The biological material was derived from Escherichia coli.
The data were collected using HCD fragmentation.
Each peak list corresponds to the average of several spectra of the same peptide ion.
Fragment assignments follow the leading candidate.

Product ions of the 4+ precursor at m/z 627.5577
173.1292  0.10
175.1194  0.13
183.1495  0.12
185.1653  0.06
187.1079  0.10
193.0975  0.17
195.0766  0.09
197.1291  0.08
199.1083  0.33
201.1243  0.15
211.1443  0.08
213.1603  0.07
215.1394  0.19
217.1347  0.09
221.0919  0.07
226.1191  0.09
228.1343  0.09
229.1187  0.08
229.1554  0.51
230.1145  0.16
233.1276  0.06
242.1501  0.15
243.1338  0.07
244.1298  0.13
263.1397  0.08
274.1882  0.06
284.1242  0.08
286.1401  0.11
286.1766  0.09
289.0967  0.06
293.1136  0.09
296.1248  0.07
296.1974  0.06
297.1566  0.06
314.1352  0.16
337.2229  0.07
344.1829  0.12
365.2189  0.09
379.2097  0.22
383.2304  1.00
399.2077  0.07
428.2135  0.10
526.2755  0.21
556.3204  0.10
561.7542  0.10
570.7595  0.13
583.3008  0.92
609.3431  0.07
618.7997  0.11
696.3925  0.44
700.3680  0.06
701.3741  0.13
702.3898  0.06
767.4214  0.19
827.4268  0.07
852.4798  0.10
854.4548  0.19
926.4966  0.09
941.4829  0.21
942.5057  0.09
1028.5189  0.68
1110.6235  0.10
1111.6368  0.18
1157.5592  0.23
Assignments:
- y1+, 175.1194
- y3+, 379.2097
- y4+, 526.2755
- y5+, 583.3008
- y7+, 767.4214
- y8+, 854.4548
- y9+, 941.4829
- y10+, 1028.5189
- y11+, 1157.5592
- b2+, 201.1243
- y12-H2O++, 618.7997
- b3-H2O+, 296.1974
- a2+, 173.1292
- int LN, 228.1343
- int ALG, 242.1501
- int YE, 293.1136
- int PES-H2O, 296.1248
- int PES, 314.1352
First choice: LSLNDASLFYEPESSSALGFGFR, probability 99%
PTMs: none
Calculated monoisotopic mass: 2506.2016 Da
Share of listed intensity explained: 39%
Bonds covered: 10 of 22
Source protein: Elongation factor 4 (lepA, P60785)
Organism: Escherichia coli
Residues the ladder does not order: L1-S2, L3-P12, A17-L18, G21-F22